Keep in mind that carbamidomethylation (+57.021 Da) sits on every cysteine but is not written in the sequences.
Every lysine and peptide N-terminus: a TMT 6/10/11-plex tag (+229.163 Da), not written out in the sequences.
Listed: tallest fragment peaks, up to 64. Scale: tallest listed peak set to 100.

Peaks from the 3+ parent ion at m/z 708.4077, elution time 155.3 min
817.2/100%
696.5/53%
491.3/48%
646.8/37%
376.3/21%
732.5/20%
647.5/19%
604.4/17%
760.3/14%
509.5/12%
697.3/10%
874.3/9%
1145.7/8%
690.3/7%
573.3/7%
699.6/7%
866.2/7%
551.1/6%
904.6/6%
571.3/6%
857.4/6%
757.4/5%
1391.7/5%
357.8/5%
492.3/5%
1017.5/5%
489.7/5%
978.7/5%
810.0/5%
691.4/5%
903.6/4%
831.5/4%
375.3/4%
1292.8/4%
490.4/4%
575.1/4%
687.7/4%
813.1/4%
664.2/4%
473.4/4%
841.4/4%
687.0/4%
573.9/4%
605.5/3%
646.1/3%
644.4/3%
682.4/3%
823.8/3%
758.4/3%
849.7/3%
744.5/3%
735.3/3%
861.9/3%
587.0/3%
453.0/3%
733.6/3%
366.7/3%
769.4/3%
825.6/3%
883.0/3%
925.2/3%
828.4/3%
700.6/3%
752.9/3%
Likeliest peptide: ELVGEFLQFVQLDK - 99%
Chemical formula: C94[13C]8H161N19[15N]2O27; Monoisotopic mass: 2122.2080 Da; Intensity explained: 68%; From protein: Condensin-2 complex subunit G2 (NCAPG2, Q86XI2); Location: 14-27; Protein's organism: Homo sapiens; Measured neutral mass: 2122.201 Da; Order not fixed by the main ion series: E1-V3, G4-E5
Fragment matches: 817.2: b12(2+); 696.5: b10(2+); 491.3: y2; 646.8: b9(2+); 376.3: y1; 732.5: y4; 604.4: y3; 760.3: b11(2+); 509.5: b7(2+); 874.3: y13-18(2+) or b13(2+); 1145.7: b8; 904.6: b6; 571.3: b3; 757.4: b5; 1391.7: b10; 492.3: y2+i; 1017.5: b7; 978.7: y6; 831.5: y5; 1292.8: b9; 473.4: y2-18; 605.5: y3+i; 758.4: b5+i; 733.6: y4+i

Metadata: In terms of species, the sample is from Homo sapiens. The proteins had been digested by trypsin. Which instrument and fragmentation? Orbitrap Fusion Lumos and CID. Fragment tolerance: 0.5 m/z.